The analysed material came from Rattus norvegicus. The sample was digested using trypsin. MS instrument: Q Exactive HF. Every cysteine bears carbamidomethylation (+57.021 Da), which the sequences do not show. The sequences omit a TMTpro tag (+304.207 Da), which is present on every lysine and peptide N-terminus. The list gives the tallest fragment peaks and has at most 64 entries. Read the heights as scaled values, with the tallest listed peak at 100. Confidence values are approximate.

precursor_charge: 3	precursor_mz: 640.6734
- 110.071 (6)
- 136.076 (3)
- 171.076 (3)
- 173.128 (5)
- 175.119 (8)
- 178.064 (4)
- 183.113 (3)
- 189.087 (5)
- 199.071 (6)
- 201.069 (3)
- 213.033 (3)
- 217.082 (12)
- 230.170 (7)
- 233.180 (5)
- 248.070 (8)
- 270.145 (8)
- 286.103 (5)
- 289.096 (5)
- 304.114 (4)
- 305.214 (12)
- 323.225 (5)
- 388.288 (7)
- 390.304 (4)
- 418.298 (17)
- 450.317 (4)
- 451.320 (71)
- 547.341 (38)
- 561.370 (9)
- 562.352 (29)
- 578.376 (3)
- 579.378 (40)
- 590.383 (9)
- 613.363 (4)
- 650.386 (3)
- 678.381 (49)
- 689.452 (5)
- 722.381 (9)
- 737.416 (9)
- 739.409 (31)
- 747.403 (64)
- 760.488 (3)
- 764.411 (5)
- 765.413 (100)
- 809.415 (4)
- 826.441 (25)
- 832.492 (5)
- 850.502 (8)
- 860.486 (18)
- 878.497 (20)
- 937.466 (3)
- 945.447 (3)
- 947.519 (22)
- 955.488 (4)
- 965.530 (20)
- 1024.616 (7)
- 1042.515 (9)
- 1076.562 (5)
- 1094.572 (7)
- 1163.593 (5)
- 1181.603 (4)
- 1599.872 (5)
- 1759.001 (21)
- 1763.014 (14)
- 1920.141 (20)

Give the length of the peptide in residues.
The peptide has 11 residues.

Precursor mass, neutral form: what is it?
Mass (neutral) 1918.998 Da, computed as (m/z − 1.00728) × 3.

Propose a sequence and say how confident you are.
LEMSISESCQK
Confidence: high, 99%

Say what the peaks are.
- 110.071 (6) unassigned
- 136.076 (3) unassigned
- 171.076 (3) unassigned
- 173.128 (5) unassigned
- 175.119 (8) unassigned
- 178.064 (4) unassigned
- 183.113 (3) unassigned
- 189.087 (5) int SE-CO
- 199.071 (6) int SE-H2O
- 201.069 (3) unassigned
- 213.033 (3) unassigned
- 217.082 (12) int SE
- 230.170 (7) unassigned
- 233.180 (5) unassigned
- 248.070 (8) int SC
- 270.145 (8) unassigned
- 286.103 (5) int SES-H2O
- 289.096 (5) int CQ
- 304.114 (4) int SES
- 305.214 (12) intact tag
- 323.225 (5) unassigned
- 388.288 (7) unassigned
- 390.304 (4) a1
- 418.298 (17) b1
- 450.317 (4) unassigned
- 451.320 (71) y1
- 547.341 (38) b2
- 561.370 (9) y2-H2O
- 562.352 (29) y2-NH3
- 578.376 (3) unassigned
- 579.378 (40) y2
- 590.383 (9) unassigned
- 613.363 (4) unassigned
- 650.386 (3) a3
- 678.381 (49) b3
- 689.452 (5) unassigned
- 722.381 (9) y3-NH3
- 737.416 (9) a4
- 739.409 (31) y3
- 747.403 (64) b4-H2O
- 760.488 (3) unassigned
- 764.411 (5) unassigned
- 765.413 (100) b4
- 809.415 (4) y4-NH3
- 826.441 (25) y4
- 832.492 (5) unassigned
- 850.502 (8) a5
- 860.486 (18) b5-H2O
- 878.497 (20) b5
- 937.466 (3) y5-H2O
- 945.447 (3) unassigned
- 947.519 (22) b6-H2O
- 955.488 (4) y5
- 965.530 (20) b6
- 1024.616 (7) unassigned
- 1042.515 (9) y6
- 1076.562 (5) b7-H2O
- 1094.572 (7) b7
- 1163.593 (5) b8-H2O
- 1181.603 (4) b8
- 1599.872 (5) unassigned
- 1759.001 (21) unassigned
- 1763.014 (14) unassigned
- 1920.141 (20) unassigned

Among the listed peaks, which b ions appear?
b1, b2, b3, b4, b5, b6, b7 and b8.

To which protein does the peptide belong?
Transmembrane protein 132B (Tmem132b, A0A0G2K3D9), residues 764 to 774.

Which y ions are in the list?
y1, y2, y3, y4, y5 and y6.